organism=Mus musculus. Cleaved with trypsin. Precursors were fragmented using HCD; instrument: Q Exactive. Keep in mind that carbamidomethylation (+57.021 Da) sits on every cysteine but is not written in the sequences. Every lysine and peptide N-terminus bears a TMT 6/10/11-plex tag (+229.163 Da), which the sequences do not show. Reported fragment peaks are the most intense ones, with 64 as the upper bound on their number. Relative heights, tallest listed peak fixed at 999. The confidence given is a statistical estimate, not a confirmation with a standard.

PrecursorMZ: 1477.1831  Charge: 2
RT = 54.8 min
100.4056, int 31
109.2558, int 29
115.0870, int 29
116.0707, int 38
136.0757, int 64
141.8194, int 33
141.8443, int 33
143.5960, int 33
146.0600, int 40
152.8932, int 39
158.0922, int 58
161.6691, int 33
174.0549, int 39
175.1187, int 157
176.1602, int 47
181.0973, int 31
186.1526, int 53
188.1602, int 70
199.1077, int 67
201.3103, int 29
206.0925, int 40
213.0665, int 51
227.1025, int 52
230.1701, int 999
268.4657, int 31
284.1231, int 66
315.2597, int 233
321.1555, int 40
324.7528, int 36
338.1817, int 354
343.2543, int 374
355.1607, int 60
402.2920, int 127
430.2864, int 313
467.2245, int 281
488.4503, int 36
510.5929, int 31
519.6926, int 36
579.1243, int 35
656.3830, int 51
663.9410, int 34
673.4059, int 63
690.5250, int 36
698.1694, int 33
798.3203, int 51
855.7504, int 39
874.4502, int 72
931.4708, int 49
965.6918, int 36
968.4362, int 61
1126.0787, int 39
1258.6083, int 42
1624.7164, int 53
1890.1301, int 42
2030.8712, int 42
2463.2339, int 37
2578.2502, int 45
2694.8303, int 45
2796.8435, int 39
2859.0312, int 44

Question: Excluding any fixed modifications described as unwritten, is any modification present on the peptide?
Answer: Yes. Reportable: dioxidation on W5.

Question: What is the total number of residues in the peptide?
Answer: Residue count: 24.

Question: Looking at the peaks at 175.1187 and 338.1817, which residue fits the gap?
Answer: Observed difference: 163.0630. Matching residue: tyrosine (Y). Residue mass: 163.0633.

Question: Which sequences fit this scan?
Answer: LSPEW[Dioxidation]GPTEAPEFPGEAVSEDEYR
Probability correct: 90%

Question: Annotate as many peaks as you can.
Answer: Y immonium 136.0757, y1-NH3 158.0922, y1 175.1187, internal-PT-H2O 181.0973, internal-PT 199.1077, internal-PE 227.1025, tag ion 230.1701, internal-PGE 284.1231, a1 315.2597, y2-NH3 321.1555, y2 338.1817, b1 343.2543, internal-PGEA 355.1607, a2 402.2920, b2 430.2864, y3 467.2245, b4 656.3830, y6 798.3203, b5 874.4502, b6 931.4708, y8 968.4362, b9 1258.6083, y14 1624.7164

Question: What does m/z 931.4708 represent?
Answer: The ion b6 accounts for m/z 931.4708: the first 6 residues (LSPEWG), charge 1+.

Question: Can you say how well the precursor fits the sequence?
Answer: The theoretical value, m/z 1477.1825, yields a relative error of +0.4 ppm.

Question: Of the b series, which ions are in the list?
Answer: b1, b2, b4, b5, b6 and b9.